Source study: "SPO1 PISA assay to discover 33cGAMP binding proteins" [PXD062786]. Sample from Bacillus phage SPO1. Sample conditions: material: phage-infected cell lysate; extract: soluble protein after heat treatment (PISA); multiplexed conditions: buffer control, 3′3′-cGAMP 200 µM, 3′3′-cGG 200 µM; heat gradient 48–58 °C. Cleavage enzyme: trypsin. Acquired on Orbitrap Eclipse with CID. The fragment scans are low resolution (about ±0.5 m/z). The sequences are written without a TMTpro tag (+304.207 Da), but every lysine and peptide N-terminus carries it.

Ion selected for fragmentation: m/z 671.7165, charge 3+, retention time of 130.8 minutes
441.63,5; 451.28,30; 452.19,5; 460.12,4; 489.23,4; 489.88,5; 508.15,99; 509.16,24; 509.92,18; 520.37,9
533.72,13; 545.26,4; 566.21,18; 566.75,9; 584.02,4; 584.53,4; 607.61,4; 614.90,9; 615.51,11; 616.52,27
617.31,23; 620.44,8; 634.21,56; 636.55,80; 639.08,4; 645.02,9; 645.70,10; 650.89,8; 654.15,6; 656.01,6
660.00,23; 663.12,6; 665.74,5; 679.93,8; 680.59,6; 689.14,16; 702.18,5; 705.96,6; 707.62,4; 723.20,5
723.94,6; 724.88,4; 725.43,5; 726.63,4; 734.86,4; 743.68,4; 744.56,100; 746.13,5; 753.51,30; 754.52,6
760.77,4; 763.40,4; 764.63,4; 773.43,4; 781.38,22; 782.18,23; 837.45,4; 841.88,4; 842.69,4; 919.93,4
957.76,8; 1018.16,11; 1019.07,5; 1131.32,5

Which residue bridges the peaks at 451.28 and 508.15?
The separation is 56.87, consistent with glycine (G) at residue mass 57.02.

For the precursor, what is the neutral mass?
The calculation (m/z − 1.00728) × 3 returns 2012.128 Da.

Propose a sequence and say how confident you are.
LDDGTIVLTGSEGK
Probability correct: 99%

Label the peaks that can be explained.
mz,ion
451.28,y(1)
452.19,y(1) isotope
508.15,y(2)
509.16,y(2) isotope
566.21,b(8) 2+
620.44,a(3) or y(3)-NH3
636.55,b(10)-H2O 2+
645.70,b(10) 2+ or y(10)-H2O 2+
689.14,b(11) 2+
744.56,b(12)-H2O 2+
753.51,b(12) 2+
763.40,y(5)-H2O
781.38,y(5)
782.18,b(13) 2+

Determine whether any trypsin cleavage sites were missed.
No, none.